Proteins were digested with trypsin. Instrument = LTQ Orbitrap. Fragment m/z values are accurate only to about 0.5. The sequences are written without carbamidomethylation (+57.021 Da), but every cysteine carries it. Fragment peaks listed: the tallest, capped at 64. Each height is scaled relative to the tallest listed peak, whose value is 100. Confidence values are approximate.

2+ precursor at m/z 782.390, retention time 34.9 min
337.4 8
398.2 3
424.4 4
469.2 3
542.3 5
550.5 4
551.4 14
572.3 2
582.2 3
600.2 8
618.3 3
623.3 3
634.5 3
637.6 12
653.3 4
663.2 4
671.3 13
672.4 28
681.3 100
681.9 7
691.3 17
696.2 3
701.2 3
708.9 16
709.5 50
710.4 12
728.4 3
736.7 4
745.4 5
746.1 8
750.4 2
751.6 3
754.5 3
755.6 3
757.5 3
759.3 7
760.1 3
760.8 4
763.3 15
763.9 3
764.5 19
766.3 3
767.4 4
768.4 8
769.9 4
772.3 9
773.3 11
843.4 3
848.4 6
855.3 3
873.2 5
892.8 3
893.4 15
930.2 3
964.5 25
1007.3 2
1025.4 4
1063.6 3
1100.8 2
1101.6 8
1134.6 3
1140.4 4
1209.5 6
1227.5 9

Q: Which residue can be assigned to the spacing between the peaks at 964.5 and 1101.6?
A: The match is histidine (H): gap 137.1, residue mass 137.1.

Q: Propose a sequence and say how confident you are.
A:
* SDPYHATTGPLSPSK(+6) - 0.99

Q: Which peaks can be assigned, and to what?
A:
| m/z | ion |
|---|---|
| 551.4 | y11 2+ |
| 572.3 | a5 |
| 582.2 | b5-H2O |
| 600.2 | b5 |
| 653.3 | b6-H2O |
| 671.3 | b6 |
| 672.4 | y13-H2O 2+ |
| 681.3 | y13 2+ |
| 691.3 | y7 |
| 772.3 | b7 |
| 773.3 | precursor-H2O 2+ |
| 855.3 | b8-H2O |
| 873.2 | b8 |
| 893.4 | y9 |
| 964.5 | y10 |
| 1101.6 | y11 |
| 1140.4 | b11 |
| 1209.5 | b12-H2O |
| 1227.5 | b12 |

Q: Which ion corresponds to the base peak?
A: Peak at m/z 681.3, assigned y13 2+: the last 13 residues (PYHATTGPLSPSK), charge 2+.

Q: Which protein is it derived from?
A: Gap junction alpha-1 protein (Gja1, P23242), residues 244 to 258.

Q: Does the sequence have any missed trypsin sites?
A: Missed cleavages: none.

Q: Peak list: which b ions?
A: b5, b6, b7, b8, b11 and b12.